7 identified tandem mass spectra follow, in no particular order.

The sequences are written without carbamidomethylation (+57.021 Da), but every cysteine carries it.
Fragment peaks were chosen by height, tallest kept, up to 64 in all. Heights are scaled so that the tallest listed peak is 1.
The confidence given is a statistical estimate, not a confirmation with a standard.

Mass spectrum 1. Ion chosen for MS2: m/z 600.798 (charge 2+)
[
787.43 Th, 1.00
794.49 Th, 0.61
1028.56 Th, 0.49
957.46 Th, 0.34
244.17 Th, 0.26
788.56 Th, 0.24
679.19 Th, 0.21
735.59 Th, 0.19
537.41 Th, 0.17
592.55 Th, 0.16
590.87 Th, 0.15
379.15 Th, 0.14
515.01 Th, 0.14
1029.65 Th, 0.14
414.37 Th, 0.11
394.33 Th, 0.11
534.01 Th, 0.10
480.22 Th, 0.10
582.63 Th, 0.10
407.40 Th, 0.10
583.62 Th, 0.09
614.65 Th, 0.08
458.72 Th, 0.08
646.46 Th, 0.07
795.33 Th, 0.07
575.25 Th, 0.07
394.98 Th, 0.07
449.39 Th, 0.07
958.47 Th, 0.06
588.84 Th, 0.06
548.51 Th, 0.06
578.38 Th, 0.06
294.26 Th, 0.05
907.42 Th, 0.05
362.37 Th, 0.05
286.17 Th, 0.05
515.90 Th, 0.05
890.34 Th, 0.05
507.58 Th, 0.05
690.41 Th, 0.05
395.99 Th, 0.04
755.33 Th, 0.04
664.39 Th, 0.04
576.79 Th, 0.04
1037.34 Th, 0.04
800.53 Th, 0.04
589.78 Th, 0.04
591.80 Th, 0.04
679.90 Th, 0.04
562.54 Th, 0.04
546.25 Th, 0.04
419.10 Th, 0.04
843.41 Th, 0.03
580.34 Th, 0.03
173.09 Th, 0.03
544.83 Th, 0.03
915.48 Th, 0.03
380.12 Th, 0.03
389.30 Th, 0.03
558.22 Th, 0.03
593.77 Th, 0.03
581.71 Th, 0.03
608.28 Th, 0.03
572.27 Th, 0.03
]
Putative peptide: TAAYWANEFK, 90%
Calculated monoisotopic mass: 1199.5611 Da
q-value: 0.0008
Fragment ions: b2 at 173.09, b3 at 244.17, y2 at 294.26, b4-H2O at 389.30, b4 at 407.40, y8^2+ at 515.01, y4 at 537.41, b5-H2O at 575.25, y5 at 608.28, b6-H2O at 646.46, b6 at 664.39, y6 at 794.49, y6 iso1 at 795.33, b8 at 907.42, y7 at 957.46, y7 iso1 at 958.47, y8 at 1028.56, y8 iso1 at 1029.65

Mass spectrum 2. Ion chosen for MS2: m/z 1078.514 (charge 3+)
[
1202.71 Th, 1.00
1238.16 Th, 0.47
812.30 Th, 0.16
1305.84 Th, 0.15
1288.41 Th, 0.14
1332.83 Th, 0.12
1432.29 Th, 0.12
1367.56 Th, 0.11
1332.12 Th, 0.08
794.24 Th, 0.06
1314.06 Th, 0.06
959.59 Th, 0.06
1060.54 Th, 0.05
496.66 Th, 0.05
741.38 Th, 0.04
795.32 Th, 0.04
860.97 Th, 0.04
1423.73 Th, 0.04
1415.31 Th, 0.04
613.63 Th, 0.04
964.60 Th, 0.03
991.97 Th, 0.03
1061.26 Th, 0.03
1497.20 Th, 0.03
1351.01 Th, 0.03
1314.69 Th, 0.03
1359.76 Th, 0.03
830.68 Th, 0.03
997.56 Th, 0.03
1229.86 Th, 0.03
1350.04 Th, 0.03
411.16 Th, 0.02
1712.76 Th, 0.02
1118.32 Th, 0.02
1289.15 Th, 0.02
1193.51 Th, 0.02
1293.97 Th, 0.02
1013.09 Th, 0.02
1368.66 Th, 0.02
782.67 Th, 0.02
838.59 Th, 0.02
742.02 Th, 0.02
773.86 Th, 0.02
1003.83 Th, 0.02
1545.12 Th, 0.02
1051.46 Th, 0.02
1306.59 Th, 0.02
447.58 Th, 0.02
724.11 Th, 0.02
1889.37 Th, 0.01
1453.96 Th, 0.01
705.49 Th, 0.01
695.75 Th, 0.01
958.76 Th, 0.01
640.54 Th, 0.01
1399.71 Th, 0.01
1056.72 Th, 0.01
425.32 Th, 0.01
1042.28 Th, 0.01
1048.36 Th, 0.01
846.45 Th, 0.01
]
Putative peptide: VAEAEASTAPAAEEASTTAATEETKTAEEPAAK, 90%
Calculated monoisotopic mass: 3232.5107 Da
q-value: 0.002
Fragment ions: b8-H2O at 741.38, b9-H2O at 812.30, y24-H2O^2+ at 1193.51, y24^2+ at 1202.71, y25^2+ at 1238.16, y26^2+ at 1288.41, y27^2+ at 1332.12, y28^2+ at 1367.56, y29^2+ at 1432.29

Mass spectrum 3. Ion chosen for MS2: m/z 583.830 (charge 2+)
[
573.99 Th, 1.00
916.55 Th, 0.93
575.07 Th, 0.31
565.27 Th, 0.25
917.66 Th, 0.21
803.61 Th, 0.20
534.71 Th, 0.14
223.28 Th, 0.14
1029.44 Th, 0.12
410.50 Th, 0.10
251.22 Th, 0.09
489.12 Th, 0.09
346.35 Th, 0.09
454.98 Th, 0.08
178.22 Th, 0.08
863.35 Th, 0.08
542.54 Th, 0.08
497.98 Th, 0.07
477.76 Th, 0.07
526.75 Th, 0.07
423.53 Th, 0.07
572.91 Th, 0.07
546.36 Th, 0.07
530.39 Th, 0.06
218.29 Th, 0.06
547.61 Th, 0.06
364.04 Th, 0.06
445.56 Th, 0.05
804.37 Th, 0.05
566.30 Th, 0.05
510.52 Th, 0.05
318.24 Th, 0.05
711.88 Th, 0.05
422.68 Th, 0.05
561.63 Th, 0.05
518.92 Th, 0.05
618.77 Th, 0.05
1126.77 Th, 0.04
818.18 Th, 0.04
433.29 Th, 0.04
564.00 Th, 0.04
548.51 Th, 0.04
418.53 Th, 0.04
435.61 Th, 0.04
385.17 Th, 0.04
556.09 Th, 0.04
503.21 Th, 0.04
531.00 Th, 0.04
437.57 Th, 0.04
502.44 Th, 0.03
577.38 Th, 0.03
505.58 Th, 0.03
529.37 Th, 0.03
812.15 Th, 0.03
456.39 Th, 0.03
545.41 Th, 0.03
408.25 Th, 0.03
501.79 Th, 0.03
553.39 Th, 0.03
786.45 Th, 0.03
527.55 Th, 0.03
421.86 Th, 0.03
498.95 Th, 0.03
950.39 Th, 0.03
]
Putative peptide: HIINEQTIAK, 98%
Calculated monoisotopic mass: 1165.6455 Da
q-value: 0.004
Fragment ions: y2 at 218.29, a2 at 223.28, b2 at 251.22, b3-H2O at 346.35, y7-NH3 at 786.45, y7 at 803.61, y8 at 916.55, y8 iso1 at 917.66, y9 at 1029.44

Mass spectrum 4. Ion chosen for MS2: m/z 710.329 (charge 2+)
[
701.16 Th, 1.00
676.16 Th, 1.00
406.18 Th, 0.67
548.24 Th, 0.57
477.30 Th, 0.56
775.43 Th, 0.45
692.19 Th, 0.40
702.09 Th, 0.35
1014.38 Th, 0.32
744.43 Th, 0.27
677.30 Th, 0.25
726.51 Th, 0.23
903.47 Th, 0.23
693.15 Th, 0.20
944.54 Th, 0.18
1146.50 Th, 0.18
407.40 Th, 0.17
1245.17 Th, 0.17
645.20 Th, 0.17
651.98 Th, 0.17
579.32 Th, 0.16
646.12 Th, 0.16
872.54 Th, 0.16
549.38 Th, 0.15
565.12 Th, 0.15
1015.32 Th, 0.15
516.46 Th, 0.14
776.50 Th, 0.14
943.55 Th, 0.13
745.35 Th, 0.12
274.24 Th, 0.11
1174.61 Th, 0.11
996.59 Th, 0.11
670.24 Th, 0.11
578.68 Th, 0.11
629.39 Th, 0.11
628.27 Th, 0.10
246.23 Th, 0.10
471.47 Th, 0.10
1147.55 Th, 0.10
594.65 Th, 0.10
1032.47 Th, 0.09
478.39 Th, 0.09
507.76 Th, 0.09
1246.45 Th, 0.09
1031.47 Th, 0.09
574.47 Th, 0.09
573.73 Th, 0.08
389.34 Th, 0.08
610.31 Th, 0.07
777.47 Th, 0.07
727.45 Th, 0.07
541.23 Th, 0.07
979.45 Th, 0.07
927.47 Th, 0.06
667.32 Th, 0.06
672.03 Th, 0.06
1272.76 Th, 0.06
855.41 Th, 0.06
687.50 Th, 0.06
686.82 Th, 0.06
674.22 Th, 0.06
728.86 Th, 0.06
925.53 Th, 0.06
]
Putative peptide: SWDQQVQAACAR, 99%
Calculated monoisotopic mass: 1418.6361 Da
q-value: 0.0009
Fragment ions: y2 at 246.23, b2 at 274.24, b3 or y3-NH3 at 389.34, y3 at 406.18, y4 at 477.30, y4 iso1 at 478.39, y9^2+ at 516.46, y5 at 548.24, y5 iso1 at 549.38, y10^2+ at 573.73, b5-NH3 at 628.27, b5 at 645.20, y6 at 676.16, y6 iso1 at 677.30, prec-H2O^2+ at 701.16, b6 at 744.43, b6 iso1 at 745.35, y7 at 775.43, y7 iso1 at 776.50, b7-NH3 at 855.41, b7 at 872.54, y8 at 903.47, b8-H2O at 925.53, b8 at 943.55, b9-H2O at 996.59, b9 at 1014.38, b9 iso1 at 1015.32, y9 at 1031.47, y10 at 1146.50, y10 iso1 at 1147.55, b10 at 1174.61

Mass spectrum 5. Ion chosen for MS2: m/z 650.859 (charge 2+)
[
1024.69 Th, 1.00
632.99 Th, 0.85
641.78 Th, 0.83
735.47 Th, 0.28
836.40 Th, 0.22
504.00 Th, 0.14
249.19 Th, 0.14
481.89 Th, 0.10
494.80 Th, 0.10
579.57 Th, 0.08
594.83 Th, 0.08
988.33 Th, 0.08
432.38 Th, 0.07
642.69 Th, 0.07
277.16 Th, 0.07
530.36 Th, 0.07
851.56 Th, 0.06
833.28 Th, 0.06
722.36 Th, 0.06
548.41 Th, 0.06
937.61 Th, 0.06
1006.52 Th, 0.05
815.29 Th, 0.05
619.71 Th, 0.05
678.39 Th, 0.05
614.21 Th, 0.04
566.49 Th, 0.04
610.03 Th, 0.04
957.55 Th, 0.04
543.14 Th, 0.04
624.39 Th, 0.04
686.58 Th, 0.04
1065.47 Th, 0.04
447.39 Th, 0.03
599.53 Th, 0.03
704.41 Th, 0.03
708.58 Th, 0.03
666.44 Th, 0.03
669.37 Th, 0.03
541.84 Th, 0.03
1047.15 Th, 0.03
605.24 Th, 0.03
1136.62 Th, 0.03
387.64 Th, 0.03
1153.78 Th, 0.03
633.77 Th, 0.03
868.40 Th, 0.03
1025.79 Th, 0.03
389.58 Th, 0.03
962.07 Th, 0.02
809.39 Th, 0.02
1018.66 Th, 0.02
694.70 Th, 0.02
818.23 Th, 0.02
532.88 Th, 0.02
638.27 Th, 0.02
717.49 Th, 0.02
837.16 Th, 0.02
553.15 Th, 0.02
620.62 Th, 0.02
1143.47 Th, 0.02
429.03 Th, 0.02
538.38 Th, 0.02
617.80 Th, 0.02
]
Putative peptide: LYSTTGVFTLAK, 99%
Calculated monoisotopic mass: 1299.7075 Da
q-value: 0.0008
Fragment ions: a2 at 249.19, b2 at 277.16, y4 at 432.38, b4-H2O at 447.39, y10-H2O^2+ at 504.00, a5 at 538.38, b5-H2O at 548.41, b5 at 566.49, y5 at 579.57, b6-H2O at 605.24, prec-H2O^2+ at 641.78, y6 at 678.39, b7-H2O at 704.41, y7-H2O at 717.49, b7 at 722.36, y7 at 735.47, y8 at 836.40, b8-H2O at 851.56, y9 at 937.61, y10-H2O at 1006.52, y10 at 1024.69, y10 iso1 at 1025.79, b11-H2O at 1136.62

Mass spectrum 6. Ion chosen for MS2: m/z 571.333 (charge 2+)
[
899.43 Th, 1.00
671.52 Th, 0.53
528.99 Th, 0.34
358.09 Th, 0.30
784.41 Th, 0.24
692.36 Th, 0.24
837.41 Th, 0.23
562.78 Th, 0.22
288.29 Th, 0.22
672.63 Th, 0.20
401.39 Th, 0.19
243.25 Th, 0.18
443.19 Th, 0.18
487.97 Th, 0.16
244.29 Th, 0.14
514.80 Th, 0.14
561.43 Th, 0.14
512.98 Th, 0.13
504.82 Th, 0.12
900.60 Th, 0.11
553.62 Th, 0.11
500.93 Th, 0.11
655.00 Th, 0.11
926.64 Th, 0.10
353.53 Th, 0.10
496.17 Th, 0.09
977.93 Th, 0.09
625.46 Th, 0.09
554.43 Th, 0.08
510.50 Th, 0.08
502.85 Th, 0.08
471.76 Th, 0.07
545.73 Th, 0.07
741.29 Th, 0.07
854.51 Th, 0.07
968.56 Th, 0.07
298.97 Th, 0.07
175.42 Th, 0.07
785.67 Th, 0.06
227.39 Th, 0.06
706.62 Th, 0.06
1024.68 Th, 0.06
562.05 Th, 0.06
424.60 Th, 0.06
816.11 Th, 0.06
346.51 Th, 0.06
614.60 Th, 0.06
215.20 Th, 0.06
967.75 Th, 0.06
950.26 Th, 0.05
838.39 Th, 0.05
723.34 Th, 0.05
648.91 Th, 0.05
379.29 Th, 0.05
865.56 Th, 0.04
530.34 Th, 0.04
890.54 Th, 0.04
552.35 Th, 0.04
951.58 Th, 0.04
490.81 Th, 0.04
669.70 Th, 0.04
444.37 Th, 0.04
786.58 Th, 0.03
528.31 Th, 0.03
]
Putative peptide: LEDLGNVLIR, 99%
Calculated monoisotopic mass: 1140.6503 Da
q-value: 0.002
Fragment ions: a2 at 215.20, b2 at 243.25, y2 at 288.29, y3 at 401.39, y9^2+ at 514.80, b5 at 528.31, y5 at 614.60, b6-NH3 at 625.46, y6 at 671.52, y6 iso1 at 672.63, b8 at 854.51, y8 at 899.43, y8 iso1 at 900.60, b9 at 967.75

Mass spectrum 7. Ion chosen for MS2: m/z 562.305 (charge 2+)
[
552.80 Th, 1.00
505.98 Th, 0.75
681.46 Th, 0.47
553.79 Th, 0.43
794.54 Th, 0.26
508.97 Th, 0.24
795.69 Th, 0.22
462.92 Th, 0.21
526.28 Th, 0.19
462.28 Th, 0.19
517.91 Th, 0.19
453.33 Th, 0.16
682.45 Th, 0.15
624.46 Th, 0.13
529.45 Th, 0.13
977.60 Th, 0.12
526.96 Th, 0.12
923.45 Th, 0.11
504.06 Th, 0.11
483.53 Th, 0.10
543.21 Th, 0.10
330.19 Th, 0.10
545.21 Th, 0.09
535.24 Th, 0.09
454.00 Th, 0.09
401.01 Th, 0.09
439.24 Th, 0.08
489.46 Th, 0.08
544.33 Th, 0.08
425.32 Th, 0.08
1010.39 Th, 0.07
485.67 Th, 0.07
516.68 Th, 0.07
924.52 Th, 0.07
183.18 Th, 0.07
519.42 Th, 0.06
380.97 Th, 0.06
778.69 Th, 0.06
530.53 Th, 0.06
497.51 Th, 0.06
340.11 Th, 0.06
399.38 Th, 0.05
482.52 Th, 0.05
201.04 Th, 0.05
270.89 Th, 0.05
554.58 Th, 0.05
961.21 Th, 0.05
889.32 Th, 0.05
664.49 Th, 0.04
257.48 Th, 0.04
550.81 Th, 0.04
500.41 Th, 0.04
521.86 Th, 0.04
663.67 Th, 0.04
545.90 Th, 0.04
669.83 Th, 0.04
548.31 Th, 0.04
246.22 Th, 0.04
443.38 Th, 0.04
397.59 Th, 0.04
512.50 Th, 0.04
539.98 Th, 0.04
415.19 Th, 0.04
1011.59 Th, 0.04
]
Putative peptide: ISELGGKYEK, 99%
Calculated monoisotopic mass: 1122.5921 Da
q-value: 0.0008
Fragment ions: b2-H2O at 183.18, b3 at 330.19, b4-H2O at 425.32, y3 at 439.24, b4 at 443.38, y8-H2O^2+ at 453.33, y8^2+ at 462.28, b9^2+ at 489.46, b5 at 500.41, y9^2+ at 505.98, y5 at 624.46, y6-NH3 at 664.49, y6 at 681.46, y6 iso1 at 682.45, y7 at 794.54, y8 at 923.45, y8 iso1 at 924.52, b9 at 977.60

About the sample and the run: Sample species: Serendipita vermifera MAFF 305830. Digestion enzyme: trypsin. The fragment scans are low resolution (about ±0.5 m/z).